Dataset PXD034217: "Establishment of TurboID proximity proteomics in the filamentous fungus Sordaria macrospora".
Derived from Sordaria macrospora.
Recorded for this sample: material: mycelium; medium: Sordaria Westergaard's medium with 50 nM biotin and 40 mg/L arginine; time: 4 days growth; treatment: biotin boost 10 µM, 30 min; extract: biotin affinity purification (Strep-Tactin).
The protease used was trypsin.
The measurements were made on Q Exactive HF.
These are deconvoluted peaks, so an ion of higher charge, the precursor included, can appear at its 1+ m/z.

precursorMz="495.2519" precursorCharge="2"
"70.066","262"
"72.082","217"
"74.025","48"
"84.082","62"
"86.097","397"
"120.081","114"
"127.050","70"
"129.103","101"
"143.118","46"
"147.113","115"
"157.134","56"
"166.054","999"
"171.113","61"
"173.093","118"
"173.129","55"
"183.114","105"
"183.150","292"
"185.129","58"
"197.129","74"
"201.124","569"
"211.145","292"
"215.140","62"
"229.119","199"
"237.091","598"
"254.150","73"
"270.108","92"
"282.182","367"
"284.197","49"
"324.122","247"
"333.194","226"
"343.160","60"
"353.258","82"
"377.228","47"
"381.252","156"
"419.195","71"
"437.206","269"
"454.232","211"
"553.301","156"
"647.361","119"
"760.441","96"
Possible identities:
- GDPLAVLSAM[+15.9949] (confidence 99%)
Modifications: oxidation on M10
Elemental formula: C42H72N10O15S
Precursor mass error: -0.7 ppm
Share of listed intensity explained: 79%
Bonds covered: 6 of 9
Source protein: Pyruvate carboxylase (SMACR_05967, A0A8S8ZUM7)
Protein positions: 1104-1113
Taxon: Sordaria macrospora
Annotated peaks: imm. P at 70.066 | imm. V at 72.082 | imm. L/I at 86.097 | AV-CO internal at 143.118 | LA-CO internal at 157.134 | y1 at 166.054 | AV internal at 171.113 | y2-CH4SO at 173.093 | LS-CO internal at 173.129 | LS-H2O internal at 183.114 | PL-CO internal at 183.150 | LA internal at 185.129 | LS internal at 201.124 | PL internal at 211.145 | y2 at 237.091 | b3 at 270.108 | PLA internal at 282.182 | LAV internal at 284.197 | y3 at 324.122 | PLAV internal at 381.252 | y4-H2O at 419.195 | y4 at 437.206 | b5 at 454.232 | b6 at 553.301